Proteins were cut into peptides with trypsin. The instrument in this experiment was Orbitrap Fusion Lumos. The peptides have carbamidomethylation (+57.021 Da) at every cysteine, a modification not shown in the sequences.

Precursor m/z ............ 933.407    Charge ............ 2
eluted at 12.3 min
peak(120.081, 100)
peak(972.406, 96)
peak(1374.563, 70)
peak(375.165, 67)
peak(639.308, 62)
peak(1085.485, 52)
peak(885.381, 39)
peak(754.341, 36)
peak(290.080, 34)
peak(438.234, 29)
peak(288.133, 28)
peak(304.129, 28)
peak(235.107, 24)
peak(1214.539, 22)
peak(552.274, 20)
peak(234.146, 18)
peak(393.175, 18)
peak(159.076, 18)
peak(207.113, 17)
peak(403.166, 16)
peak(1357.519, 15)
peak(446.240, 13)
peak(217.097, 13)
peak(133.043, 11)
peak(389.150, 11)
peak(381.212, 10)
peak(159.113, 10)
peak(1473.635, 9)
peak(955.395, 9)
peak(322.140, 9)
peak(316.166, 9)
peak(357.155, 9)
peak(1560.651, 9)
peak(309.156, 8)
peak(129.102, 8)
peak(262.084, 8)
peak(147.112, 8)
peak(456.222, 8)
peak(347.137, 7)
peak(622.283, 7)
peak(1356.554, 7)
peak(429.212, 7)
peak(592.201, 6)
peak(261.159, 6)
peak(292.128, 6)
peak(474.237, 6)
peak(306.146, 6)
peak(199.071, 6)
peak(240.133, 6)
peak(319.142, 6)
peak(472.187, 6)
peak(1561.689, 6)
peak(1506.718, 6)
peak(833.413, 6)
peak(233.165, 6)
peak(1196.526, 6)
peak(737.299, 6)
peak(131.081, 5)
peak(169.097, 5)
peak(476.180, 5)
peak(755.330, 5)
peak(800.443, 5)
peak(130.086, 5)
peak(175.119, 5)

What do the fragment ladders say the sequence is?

With a charge of 2+, the precursor at m/z 933.407 amounts to 1864.799 Da as a neutral molecule.

Stepping through the y ions from the C-terminus, beginning from water plus a proton (19.018):
y1 147.112: +128.094 = K
y2 234.146: +87.034 = S
y3 381.212: +147.066 = F
y4 438.234: +57.022 = G
y5 552.274: +114.040 = N
y6 639.308: +87.034 = S
y7 754.341: +115.033 = D
y8 885.381: +131.040 = M
y9 972.406: +87.025 = S
y10 1085.485: +113.079 = L/I
y11 1214.539: +129.054 = E
y12 1374.563: +160.024 = C(+57.02)
y13 1473.635: +99.072 = V
y14 1560.651: +87.016 = S
Last y ion to whole peptide (MH+): 305.16 = a gap (residues unknown)

Here is the b series, read from the N-terminus and starting from a proton (1.007):
b2 159.076: +158.069 = a gap that fits A + S, or G + T (order open)
b3 306.146: +147.070 = F
b4 393.175: +87.029 = S

The steps fix <158.069>FSVCELSMDSNGFSK, where a mass stands for residues that they leave open. I and L are not distinguished.

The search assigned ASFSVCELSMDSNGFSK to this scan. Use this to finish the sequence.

AS accounts for the 158.069 gap (calc. 158.069).
Peptide mass: 1864.797 Da (calculated).

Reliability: secure
Peaks accounted for: {"imm F": 120.081, "y_1-H2O": 129.102, "y_1-NH3": 130.086, "a_2": 131.081, "imm C(cam)": 133.043, "y_1": 147.112, "b_2": 159.076, "int(SF-CO)": 207.113, "int(SF-H2O)": 217.097, "y_2": 234.146, "int(SF)": 235.107, "int(CE-CO)": 262.084, "b_3-H2O": 288.133, "int(CE)": 290.080, "int(GFS)": 292.128, "int(SFS-H2O)": 304.129, "b_3": 306.146, "int(NGF)": 319.142, "int(SFS)": 322.140, "int(SVC)": 347.137, "b_4-H2O": 375.165, "y_3": 381.212, "int(VCE)": 389.150, "b_4": 393.175, "int(CEL)": 403.166, "y_4": 438.234, "b_5-H2O": 474.237, "int(SVCE)": 476.180, "y_5": 552.274, "y_6-NH3": 622.283, "y_6": 639.308, "y_7-NH3": 737.299, "y_7": 754.341, "y_8": 885.381, "y_9-NH3": 955.395, "y_9": 972.406, "y_10": 1085.485, "y_11-H2O": 1196.526, "y_11": 1214.539, "y_12-H2O": 1356.554, "y_12-NH3": 1357.519, "y_12": 1374.563, "y_13": 1473.635, "y_14": 1560.651}